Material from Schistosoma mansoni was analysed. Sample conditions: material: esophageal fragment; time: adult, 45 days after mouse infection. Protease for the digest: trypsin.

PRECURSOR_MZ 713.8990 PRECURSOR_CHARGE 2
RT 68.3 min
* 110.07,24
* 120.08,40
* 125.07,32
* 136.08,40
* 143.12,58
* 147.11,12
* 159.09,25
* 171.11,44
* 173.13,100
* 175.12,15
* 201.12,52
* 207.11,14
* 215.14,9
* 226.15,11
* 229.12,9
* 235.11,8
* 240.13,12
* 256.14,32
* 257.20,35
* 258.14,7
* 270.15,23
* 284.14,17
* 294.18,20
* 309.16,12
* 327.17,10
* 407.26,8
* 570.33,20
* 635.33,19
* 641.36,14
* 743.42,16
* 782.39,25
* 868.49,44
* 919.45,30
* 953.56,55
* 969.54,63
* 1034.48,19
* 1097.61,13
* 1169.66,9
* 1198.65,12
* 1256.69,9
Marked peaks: {"y1 +K": 147.11, "y2 +F": 294.18, "y3 +L": 407.26, "y4 +Y": 570.33, "y5 +A": 641.36, "y8 +GGI": 868.49, "y9 +T": 969.54, "y11 +SL": 1169.66, "y12 +S": 1256.69, "b2 +AV": 171.11, "b3 +S": 258.14, "b3-H2O": 240.13, "b4-H2O": 327.17, "a2": 143.12, "internal-SL-CO": 173.13, "internal-SL": 201.12, "internal-AY-CO": 207.11, "internal-LT": 215.14, "internal-AY": 235.11, "F immonium": 120.08, "Y immonium": 136.08}
Peptide matches:
- AVSSLTGGIAYLFK (prob. 0.99)
Modified residues: none | Calculated monoisotopic mass: 1425.7868 Da | Error: -2.3 ppm | Intensity explained: 58% | Backbone bonds with an ion: 9 of 13 | Source protein: Dihydrolipoyl dehydrogenase (G4VCN8) | Neutral mass: 1425.783 Da | Order taken from the database: A1-V2, S4-L5, G7-I9